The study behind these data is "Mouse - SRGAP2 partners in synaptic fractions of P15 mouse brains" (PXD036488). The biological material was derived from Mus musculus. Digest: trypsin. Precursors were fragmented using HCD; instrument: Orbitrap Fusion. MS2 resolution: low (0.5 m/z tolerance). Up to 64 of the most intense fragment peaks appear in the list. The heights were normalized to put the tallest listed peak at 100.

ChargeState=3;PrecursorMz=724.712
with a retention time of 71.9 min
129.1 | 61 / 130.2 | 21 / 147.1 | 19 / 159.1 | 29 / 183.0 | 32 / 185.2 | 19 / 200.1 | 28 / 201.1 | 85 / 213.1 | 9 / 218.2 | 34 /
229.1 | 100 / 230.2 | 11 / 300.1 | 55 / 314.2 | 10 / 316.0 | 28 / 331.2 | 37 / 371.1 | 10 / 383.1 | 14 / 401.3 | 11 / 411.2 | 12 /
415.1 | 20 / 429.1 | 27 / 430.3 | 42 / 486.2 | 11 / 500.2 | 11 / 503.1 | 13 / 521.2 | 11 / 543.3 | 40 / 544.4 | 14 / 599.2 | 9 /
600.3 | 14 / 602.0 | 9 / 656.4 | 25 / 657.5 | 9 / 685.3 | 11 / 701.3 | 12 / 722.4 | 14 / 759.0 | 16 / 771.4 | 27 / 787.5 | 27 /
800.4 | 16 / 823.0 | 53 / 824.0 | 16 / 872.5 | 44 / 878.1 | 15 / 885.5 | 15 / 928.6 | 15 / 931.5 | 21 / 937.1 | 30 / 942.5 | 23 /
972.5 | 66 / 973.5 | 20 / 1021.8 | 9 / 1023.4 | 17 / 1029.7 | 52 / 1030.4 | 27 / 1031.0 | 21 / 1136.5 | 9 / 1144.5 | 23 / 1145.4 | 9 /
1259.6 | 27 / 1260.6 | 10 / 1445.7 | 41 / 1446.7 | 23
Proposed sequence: LDAEVAKWDDSGNDIIVLAK, probability 0.99
Modifications: none
Theoretical neutral mass: 2171.1110 Da
Share of listed intensity explained: 70%
Backbone bonds with an ion: 18 of 19
Residues whose order the peaks leave open: D10-S11
Fragment annotation:
m/z 129.1: y1-H2O
m/z 147.1: y1
m/z 159.1: immonium W
m/z 200.1: y2-H2O
m/z 201.1: a2
m/z 218.2: y2
m/z 229.1: b2
m/z 300.1: b3
m/z 314.2: y3-NH3
m/z 331.2: y3
m/z 411.2: b4-H2O
m/z 429.1: b4
m/z 430.3: y4
m/z 500.2: a5
m/z 543.3: y5
m/z 544.4: y5 13C
m/z 599.2: b6
m/z 656.4: y6
m/z 657.5: y6 13C
m/z 701.3: b13²⁺
m/z 759.0: b14²⁺
m/z 771.4: y7
m/z 787.5: y14²⁺
m/z 823.0: y15²⁺
m/z 872.5: y16²⁺
m/z 885.5: y8
m/z 937.1: y17²⁺
m/z 942.5: y9
m/z 972.5: y18²⁺
m/z 1030.4: y19²⁺
m/z 1144.5: y11
m/z 1145.4: y11 13C
m/z 1259.6: y12
m/z 1260.6: y12 13C
m/z 1445.7: y13
m/z 1446.7: y13 13C